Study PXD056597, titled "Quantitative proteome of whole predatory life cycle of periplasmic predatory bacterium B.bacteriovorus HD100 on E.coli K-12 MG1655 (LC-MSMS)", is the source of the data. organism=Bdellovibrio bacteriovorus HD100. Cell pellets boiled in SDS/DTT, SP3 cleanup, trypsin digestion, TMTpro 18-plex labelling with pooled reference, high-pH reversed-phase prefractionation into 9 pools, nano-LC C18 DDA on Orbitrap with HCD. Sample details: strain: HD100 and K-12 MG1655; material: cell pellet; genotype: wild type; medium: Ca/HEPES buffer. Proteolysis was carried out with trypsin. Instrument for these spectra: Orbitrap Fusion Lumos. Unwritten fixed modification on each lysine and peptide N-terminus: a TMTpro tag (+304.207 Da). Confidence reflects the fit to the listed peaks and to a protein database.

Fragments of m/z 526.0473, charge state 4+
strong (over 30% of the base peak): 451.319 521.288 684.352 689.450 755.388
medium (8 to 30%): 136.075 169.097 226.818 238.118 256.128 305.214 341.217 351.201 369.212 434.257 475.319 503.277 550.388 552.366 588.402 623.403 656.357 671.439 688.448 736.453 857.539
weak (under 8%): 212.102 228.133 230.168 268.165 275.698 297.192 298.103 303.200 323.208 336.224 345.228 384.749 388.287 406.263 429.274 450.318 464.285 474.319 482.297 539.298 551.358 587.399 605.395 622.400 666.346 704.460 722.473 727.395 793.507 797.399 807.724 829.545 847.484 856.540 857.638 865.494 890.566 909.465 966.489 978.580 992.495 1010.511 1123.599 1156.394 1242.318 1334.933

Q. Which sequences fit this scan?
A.
- ESYAPGTIIEGEVK	99%

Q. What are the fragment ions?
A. 451.319 -> y1 | 550.388 -> y2 | 275.698 -> y2^2+ | 736.453 -> y4 | 865.494 -> y5 | 978.580 -> y6 | 434.257 -> b1 | 521.288 -> b2 | 684.352 -> b3 | 755.388 -> b4 | 909.465 -> b6 | 1010.511 -> b7 | 1123.599 -> b8 | 847.484 -> y5-18 | 503.277 -> b2-18 | 666.346 -> b3-18 | 992.495 -> b7-18 | 406.263 -> a1 | 656.357 -> a3 | 727.395 -> a4 | 169.097 -> AP internal | 238.118 -> PGT-18 internal | 256.128 -> PGT internal | 369.212 -> PGTI internal | 482.297 -> PGTII internal | 136.075 -> Imm-Y | 305.214 -> intact tag
Probable second peptide in the scan: GLLTPAVATK/3 at m/z 527.01, with 475.319 -> b2 | 552.366 -> y2 | 588.402 -> b3 | 623.403 -> y3 | 689.450 -> b4 | 722.473 -> y4 | 793.507 -> y5 | 857.539 -> b6 | 890.566 -> y6